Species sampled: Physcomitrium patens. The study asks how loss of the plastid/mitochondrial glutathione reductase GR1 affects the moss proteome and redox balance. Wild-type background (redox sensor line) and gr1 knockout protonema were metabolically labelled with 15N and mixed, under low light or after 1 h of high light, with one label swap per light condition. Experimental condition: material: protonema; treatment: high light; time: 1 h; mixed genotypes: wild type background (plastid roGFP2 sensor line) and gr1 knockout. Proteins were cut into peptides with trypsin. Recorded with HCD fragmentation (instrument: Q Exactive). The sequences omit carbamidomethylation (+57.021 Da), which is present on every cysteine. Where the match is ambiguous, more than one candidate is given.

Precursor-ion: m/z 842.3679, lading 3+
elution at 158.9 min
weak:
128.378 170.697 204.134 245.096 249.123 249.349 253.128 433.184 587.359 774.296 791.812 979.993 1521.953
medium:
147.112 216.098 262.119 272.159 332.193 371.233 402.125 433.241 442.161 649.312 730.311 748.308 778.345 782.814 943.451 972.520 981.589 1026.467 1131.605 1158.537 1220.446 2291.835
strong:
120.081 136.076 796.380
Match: M[+15.9949]PSDTTVGGGDDAFNTFFSETGAGK [fairly confident, 90%]
Mods: oxidation on M1
Mass error: +4.7 ppm
Matched intensity: 53%
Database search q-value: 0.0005
Precursor neutral mass: 2524.082 Da
Assignments:
147.112	y1
204.134	y2
332.193	y4
433.241	y5
649.312	y7
796.380	y8
943.451	y9
1158.537	y11
245.096	b2
748.308	b7
730.311	b7-H2O
216.098	int NT
249.123	int TF
262.119	int FN
120.081	immonium F